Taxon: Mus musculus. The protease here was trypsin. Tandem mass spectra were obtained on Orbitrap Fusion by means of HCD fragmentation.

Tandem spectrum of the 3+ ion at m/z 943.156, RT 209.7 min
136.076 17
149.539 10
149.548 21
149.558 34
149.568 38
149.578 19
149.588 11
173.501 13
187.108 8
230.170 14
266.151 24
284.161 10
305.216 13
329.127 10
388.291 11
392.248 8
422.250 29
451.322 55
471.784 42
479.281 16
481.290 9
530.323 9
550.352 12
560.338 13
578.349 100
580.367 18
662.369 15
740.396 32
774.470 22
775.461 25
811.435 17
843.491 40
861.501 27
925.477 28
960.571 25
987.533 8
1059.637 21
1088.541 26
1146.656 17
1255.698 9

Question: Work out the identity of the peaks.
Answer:
451.322 y1+
580.367 y2+
740.396 y3+
811.435 y4+
925.477 y5+
1088.541 y6+
392.248 b1+
479.281 b2+
578.349 b3+
774.470 b5+
861.501 b6+
960.571 b7+
1059.637 b8+
560.338 b3-H2O+
843.491 b6-H2O+
550.352 a3+
187.108 internal SV
266.151 internal SVP-H2O
284.161 internal SVP
136.076 immonium Y
305.216 cleaved tag

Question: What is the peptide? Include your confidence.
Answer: [+304.2071]-SSVPVSVVSDSYDIYNAC[+57.0215]EK[+304.2071]
Est. probability: 0.90
Also possible: n/a

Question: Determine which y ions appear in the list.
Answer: y1, y2, y3, y4, y5 and y6.

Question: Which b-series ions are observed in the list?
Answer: b1, b2, b3, b5, b6, b7 and b8.

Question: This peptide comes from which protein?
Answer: Nicotinamide phosphoribosyltransferase (Nampt, Q99KQ4), residues 270 to 289.

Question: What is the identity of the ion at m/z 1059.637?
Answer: m/z 1059.637 is labelled b8+, which refers to the first 8 residues (SSVPVSVV), charge 1+.